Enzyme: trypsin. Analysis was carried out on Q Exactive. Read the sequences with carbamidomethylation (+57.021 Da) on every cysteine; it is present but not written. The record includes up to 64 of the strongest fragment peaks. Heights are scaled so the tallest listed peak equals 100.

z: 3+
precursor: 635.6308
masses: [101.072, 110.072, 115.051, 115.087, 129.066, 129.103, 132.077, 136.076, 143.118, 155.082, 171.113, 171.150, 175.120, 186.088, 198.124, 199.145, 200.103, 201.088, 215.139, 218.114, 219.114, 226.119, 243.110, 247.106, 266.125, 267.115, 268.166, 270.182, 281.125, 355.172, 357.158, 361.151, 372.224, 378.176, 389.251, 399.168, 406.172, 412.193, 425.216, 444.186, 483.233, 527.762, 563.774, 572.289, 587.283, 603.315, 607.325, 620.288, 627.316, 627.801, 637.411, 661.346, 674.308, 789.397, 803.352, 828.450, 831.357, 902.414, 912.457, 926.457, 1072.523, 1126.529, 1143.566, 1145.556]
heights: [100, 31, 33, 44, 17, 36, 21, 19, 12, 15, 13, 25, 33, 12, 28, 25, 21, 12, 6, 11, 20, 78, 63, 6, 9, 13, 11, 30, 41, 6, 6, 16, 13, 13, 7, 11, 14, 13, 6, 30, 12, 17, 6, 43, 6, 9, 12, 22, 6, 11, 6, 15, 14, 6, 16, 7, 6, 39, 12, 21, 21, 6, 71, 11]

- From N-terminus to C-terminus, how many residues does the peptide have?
  Number of residues: 18.

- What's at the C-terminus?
  The residue is alanine (A).

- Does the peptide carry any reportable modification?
  None.

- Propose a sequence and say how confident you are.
  GGQYMPQPGLQQHAGHQA (0.99)

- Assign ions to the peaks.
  {"Imm-Q": 101.072, "Imm-H": 110.072, "b2": 115.051, "Imm-Y": 136.076, "y2-H2O": 200.103, "y2-NH3": 201.088, "y2": 218.114, "b3": 243.110, "int HAG": 266.125, "int PGL": 268.166, "y3": 355.172, "int MPQ": 357.158, "a4": 378.176, "b4": 406.172, "y4": 412.193, "y5": 483.233, "y11-NH3²⁺": 563.774, "y11²⁺": 572.289, "y6": 620.288, "y12-NH3²⁺": 627.801, "int PGLQQH": 661.346, "y11-NH3": 1126.529, "y11": 1143.566}